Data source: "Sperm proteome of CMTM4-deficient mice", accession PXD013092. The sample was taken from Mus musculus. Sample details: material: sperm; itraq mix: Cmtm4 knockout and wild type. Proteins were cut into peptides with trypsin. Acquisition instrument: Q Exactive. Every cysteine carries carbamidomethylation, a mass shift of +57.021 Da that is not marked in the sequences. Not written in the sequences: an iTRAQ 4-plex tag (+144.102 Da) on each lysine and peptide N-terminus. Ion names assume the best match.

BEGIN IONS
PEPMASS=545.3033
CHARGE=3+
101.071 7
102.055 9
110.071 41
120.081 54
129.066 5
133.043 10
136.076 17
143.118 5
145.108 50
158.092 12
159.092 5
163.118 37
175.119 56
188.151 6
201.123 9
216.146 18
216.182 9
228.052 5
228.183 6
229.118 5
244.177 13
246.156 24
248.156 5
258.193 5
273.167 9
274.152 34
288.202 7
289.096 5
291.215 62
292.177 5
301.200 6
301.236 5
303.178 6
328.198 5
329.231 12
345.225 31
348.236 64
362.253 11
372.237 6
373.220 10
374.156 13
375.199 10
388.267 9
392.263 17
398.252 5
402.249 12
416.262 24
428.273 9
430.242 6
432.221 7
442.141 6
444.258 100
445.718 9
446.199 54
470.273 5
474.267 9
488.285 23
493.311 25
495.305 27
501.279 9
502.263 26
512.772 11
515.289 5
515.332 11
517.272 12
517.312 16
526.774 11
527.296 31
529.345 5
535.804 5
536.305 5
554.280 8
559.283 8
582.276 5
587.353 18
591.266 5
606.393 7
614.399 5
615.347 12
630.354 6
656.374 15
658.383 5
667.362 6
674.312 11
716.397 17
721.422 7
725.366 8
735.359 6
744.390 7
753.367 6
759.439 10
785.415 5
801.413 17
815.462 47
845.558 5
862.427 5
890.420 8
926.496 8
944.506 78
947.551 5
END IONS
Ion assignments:
m/z 291.215: y1 +K
m/z 392.263: y2 +T
m/z 493.311: y3 +T
m/z 606.393: y4 +L
m/z 721.422: y5 +D
m/z 630.354: y10(2+)
m/z 274.152: b1 +E
m/z 375.199: b2 +T
m/z 488.285: b3 +L
m/z 656.374: b5 +PA
m/z 785.415: b6 +E
m/z 470.273: b3-H2O
m/z 246.156: a1
m/z 101.071: imm. Q
m/z 102.055: imm. E
m/z 145.108: whole tag
Likeliest peptide: ETLPAEQDLTTK
Match confidence: secure, 99%
Calculated monoisotopic mass: 1632.8814 Da | Mass error: +4.1 ppm | Intensity explained: 20% | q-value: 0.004 | From protein: Proteasome subunit alpha type-1 (Psma1, Q9R1P4) | Species: Mus musculus